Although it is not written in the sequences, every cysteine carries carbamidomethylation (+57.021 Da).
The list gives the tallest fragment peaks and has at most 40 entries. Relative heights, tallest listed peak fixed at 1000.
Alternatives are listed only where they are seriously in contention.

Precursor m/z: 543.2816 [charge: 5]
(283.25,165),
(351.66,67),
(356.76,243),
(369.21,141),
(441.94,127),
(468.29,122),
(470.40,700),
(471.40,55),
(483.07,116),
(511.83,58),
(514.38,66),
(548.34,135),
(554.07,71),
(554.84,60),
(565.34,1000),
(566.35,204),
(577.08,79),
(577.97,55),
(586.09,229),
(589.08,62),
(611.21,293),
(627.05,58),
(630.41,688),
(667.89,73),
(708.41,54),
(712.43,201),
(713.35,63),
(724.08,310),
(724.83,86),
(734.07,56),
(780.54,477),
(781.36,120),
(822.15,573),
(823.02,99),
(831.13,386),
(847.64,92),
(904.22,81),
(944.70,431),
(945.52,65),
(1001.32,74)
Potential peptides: {"GHPHM[+15.9949]NSIRIDGDITLGGLFPVHGR": "good, 90%"}
Calculated mass: 2711.3714 Da; Bond coverage: 10 of 24; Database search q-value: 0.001
Assignments: y5²⁺ = 283.25, y6²⁺ = 356.76, y3 = 369.21, y8²⁺ = 441.94, y4 = 468.29, y9²⁺ = 470.40, b13³⁺ = 483.07, y5-NH3 or a5 = 548.34, y5 = 565.34, y5 iso1 = 566.35, b17³⁺ = 611.21, b18³⁺ = 630.41, y6 = 712.43, y6 iso1 = 713.35, b13²⁺ = 724.08, b14²⁺ = 780.54, b15²⁺ = 831.13, b18²⁺ = 944.70, b19²⁺ = 1001.32

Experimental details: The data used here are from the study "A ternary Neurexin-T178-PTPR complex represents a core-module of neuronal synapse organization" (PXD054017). Organisms in this study: Mus musculus and Rattus norvegicus. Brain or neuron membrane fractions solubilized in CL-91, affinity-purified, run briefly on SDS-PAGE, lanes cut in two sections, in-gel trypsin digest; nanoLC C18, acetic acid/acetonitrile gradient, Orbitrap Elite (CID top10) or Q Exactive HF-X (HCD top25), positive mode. Conditions of this sample: material: brain membrane fraction; treatment: affinity purification with anti-GRM4; method: Orbitrap Elite, CID top10. Cleavage enzyme: trypsin. The fragmentation method was CID. Fragment tolerance: 0.5 m/z.